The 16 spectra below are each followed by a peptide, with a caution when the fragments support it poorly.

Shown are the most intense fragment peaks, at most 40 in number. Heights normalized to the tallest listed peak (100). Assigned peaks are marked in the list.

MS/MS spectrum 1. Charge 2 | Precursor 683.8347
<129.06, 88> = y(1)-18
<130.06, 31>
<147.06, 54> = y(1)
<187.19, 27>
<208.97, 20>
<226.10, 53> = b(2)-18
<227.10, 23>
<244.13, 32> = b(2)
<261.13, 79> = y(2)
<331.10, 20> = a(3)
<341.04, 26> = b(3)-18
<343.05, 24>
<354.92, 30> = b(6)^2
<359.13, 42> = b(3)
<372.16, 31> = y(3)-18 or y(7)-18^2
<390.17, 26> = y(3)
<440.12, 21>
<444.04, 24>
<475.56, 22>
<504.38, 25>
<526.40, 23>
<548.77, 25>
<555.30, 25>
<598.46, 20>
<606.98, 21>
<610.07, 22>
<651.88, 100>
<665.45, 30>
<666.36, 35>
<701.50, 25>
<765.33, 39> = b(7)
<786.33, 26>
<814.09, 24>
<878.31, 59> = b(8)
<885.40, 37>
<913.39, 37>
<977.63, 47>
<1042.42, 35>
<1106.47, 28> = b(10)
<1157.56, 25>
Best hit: SRDM[+15.9949]TTGIVENK - very high

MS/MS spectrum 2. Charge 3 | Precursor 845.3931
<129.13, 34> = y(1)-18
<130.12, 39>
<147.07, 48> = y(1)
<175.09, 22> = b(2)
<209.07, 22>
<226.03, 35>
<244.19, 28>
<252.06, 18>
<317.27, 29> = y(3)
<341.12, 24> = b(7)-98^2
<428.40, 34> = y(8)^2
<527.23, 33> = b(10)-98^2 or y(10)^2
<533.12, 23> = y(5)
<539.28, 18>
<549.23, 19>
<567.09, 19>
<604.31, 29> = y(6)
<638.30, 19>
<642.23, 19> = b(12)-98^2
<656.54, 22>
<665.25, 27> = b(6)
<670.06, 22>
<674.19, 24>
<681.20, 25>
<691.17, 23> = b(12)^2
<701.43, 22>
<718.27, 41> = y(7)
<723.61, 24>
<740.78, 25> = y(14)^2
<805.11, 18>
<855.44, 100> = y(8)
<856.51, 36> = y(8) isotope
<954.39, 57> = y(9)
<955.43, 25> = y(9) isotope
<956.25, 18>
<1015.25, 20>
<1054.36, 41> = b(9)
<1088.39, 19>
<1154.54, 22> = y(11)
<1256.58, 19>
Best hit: SSSS[+79.9663]VHLM[+15.9949]EPQTTVVHNATDGIK - low or SSS[+79.9663]SVHLM[+15.9949]EPQTTVVHNATDGIK - low or SS[+79.9663]SSVHLM[+15.9949]EPQTTVVHNATDGIK - very low
Same sequence; the site is what is uncertain.

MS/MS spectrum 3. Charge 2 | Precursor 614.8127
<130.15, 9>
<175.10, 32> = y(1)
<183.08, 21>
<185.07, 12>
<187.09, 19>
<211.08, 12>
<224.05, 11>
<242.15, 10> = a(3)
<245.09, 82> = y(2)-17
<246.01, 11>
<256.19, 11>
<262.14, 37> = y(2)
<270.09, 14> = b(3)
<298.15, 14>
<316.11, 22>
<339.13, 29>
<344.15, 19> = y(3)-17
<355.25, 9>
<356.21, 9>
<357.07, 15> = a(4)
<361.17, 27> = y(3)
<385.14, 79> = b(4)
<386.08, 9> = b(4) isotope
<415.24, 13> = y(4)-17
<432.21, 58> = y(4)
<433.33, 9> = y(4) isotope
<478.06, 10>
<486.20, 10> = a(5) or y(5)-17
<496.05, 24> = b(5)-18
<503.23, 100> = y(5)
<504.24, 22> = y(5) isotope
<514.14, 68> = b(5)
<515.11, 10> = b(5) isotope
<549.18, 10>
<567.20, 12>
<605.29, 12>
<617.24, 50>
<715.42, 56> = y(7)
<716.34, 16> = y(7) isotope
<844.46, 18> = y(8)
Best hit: [-17.0265]-QSADEVLAAVSR - very high

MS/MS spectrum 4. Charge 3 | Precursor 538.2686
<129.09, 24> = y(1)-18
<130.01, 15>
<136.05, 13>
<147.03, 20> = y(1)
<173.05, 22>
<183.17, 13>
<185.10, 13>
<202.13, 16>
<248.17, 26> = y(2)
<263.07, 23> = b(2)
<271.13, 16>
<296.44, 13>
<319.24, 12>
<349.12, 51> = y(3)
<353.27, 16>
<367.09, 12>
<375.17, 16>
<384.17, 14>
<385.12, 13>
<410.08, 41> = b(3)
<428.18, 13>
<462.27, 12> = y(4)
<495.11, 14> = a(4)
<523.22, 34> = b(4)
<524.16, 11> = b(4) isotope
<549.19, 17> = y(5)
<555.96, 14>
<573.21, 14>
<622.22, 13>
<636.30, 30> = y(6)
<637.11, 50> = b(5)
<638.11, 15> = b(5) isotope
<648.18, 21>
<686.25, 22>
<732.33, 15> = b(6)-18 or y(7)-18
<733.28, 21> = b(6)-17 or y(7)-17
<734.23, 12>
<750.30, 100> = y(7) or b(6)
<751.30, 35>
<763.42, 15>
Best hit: DM[+15.9949]M[+15.9949]LNIINSSITTK - very high

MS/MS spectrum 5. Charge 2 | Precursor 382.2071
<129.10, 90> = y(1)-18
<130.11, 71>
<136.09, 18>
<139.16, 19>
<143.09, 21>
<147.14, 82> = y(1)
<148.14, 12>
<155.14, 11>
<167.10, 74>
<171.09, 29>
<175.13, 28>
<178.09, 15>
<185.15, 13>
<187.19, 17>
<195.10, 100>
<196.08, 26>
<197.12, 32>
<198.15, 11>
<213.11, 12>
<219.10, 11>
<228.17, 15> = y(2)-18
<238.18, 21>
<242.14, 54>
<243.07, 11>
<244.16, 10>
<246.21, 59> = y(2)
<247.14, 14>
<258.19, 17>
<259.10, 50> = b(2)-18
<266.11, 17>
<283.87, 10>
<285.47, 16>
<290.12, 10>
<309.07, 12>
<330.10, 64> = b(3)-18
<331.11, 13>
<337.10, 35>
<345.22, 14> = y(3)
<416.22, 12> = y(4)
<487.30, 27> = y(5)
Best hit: EM[+15.9949]AAVVK - very high

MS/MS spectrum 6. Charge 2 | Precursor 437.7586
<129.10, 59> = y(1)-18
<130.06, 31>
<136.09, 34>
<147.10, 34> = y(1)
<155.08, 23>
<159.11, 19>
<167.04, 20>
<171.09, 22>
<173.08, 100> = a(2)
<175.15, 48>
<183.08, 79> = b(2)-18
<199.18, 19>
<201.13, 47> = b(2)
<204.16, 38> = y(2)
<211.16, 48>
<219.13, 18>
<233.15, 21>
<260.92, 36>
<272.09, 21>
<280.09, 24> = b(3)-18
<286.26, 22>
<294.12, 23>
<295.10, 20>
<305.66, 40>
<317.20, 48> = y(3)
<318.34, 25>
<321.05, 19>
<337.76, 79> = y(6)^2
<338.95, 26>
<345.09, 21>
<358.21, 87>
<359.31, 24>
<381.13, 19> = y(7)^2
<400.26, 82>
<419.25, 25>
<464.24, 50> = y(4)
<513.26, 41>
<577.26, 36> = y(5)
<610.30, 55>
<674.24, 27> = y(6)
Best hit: LSPIM[+15.9949]LGK - very high

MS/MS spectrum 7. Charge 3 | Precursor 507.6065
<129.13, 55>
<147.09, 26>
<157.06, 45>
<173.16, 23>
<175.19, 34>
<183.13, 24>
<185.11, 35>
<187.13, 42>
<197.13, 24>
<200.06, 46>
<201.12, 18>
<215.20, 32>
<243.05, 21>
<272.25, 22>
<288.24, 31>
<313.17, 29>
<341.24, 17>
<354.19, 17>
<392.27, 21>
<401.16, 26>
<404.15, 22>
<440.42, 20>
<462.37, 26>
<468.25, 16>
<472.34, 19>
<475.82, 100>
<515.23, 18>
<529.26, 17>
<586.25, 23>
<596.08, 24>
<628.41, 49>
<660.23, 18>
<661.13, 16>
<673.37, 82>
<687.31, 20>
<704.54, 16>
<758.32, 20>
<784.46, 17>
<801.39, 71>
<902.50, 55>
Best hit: none found

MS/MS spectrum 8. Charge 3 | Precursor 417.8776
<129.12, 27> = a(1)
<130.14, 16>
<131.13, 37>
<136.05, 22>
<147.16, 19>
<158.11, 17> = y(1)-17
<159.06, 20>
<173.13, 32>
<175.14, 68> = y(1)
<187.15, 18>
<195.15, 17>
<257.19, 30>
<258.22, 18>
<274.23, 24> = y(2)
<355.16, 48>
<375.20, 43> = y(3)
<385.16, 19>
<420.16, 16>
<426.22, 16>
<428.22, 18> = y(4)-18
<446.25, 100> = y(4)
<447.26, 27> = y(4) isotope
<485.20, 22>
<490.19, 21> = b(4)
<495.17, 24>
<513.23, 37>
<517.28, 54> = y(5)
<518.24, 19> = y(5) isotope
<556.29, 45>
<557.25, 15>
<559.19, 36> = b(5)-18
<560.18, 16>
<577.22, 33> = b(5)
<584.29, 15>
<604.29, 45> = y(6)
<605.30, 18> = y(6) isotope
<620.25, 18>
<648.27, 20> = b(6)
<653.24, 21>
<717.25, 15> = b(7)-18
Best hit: RM[+15.9949]DASASAATVR - very high

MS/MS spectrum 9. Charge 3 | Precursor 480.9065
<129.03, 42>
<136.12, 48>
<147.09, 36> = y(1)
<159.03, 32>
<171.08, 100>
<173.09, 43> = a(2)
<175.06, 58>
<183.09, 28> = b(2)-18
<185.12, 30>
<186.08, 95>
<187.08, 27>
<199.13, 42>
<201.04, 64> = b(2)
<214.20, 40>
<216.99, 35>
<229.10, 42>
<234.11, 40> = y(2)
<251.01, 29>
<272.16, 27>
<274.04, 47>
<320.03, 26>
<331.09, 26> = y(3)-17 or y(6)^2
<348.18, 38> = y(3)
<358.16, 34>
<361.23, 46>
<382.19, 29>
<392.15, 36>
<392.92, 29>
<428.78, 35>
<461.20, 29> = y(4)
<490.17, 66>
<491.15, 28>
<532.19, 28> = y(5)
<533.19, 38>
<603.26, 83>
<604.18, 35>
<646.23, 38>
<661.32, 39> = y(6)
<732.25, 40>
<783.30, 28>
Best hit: VTDGM[+15.9949]FLEALNSK - very high

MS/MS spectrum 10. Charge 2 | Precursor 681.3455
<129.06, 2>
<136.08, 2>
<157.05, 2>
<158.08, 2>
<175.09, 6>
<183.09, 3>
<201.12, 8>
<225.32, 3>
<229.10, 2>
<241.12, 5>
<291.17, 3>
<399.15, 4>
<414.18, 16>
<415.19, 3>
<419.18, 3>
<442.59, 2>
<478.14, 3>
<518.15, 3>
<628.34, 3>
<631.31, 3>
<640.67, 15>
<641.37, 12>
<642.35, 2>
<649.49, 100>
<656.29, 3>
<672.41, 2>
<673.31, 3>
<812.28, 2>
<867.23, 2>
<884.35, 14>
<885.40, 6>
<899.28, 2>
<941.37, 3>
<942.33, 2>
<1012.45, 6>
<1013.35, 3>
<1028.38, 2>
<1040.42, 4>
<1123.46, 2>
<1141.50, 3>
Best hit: unassigned

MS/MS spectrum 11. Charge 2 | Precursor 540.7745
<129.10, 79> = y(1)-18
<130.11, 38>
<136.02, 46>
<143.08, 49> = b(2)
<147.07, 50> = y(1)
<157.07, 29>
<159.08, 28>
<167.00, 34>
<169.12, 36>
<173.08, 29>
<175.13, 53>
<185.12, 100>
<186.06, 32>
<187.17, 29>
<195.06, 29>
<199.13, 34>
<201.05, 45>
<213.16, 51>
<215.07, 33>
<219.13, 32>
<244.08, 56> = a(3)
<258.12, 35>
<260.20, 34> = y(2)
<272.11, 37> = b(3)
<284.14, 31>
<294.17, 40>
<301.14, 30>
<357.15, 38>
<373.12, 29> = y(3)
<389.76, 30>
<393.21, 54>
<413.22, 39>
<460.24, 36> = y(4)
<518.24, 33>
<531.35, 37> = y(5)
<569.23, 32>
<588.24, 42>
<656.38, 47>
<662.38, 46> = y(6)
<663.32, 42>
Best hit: AAEM[+15.9949]MASLLK - high or AAEMM[+15.9949]ASLLK - very low
Same sequence; the site is what is uncertain.

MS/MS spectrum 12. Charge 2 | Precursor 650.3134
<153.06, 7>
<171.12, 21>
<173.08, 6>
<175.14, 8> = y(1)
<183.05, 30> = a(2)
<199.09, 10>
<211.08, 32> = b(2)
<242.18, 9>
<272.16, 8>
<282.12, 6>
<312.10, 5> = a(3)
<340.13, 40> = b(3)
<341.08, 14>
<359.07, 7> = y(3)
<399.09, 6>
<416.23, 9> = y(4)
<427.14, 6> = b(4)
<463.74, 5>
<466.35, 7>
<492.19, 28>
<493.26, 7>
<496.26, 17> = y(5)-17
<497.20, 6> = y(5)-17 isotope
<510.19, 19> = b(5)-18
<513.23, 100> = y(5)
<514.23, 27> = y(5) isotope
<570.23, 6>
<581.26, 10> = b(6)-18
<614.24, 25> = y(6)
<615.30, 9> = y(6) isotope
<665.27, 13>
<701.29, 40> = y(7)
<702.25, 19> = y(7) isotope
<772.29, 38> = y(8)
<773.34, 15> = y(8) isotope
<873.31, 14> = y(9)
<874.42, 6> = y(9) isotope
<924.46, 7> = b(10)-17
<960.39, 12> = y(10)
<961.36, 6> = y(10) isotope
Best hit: [-17.0265]-QVESTASTPGPSR - very high

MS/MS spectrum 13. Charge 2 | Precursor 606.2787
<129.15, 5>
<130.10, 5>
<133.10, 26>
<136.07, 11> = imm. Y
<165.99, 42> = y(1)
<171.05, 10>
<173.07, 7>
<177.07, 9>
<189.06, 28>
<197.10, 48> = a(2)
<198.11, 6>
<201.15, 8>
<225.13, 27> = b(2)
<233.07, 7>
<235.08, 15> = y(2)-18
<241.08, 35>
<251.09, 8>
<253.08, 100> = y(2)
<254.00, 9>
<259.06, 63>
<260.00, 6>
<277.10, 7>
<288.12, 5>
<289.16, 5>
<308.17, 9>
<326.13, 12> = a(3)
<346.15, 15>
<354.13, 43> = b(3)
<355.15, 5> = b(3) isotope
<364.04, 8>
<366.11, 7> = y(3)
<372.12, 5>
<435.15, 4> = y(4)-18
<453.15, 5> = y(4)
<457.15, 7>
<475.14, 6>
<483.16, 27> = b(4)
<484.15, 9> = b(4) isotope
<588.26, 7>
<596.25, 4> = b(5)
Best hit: [-17.0265]-QIEELYSISM[+15.9949] - very high

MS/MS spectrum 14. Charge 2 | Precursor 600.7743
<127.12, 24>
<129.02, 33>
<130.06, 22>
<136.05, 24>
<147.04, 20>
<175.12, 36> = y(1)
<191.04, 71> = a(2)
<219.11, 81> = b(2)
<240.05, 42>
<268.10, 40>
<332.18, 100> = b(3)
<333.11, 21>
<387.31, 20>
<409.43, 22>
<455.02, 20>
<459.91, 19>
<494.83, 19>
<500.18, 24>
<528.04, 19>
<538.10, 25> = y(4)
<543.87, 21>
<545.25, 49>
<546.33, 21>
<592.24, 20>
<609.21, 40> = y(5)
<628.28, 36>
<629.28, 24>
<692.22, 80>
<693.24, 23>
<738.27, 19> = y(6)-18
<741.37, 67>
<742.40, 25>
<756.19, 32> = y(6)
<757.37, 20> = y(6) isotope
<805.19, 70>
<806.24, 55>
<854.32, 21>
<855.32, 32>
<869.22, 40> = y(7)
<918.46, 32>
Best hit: M[+15.9949]ALLM[+15.9949]AEM[+15.9949]SR - very high

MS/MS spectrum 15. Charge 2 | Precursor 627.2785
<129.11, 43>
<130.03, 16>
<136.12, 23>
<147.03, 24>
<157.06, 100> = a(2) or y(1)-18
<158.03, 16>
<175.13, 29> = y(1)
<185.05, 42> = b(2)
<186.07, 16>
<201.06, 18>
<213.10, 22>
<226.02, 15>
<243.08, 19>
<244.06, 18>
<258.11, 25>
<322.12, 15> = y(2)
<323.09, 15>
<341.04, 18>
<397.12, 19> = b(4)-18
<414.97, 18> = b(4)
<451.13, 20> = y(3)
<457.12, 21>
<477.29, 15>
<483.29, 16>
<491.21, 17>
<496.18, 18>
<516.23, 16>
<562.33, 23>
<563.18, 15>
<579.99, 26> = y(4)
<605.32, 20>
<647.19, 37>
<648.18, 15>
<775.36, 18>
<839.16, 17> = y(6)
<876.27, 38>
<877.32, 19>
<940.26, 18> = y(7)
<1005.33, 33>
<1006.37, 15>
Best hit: ALETQMEEM[+15.9949]R - very high

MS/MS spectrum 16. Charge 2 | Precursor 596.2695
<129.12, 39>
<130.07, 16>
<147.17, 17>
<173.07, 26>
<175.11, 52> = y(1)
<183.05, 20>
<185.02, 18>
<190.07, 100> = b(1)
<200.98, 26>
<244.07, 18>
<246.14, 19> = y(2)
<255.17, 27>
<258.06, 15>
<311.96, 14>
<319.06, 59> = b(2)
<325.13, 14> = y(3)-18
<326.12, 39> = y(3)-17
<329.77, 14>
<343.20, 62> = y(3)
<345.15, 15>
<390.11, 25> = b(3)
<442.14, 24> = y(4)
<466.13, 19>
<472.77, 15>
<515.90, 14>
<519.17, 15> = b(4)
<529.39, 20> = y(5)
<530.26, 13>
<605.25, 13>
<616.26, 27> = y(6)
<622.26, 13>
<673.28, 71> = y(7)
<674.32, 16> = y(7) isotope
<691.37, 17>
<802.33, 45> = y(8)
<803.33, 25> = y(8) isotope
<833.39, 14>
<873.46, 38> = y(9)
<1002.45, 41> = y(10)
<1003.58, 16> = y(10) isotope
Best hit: [+42.0106]-M[+15.9949]EAEGSSVPAR - very high

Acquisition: Species of origin: Rattus norvegicus. Instrument used: Orbitrap Fusion Lumos. Expect fragment mass errors of up to 0.5 m/z.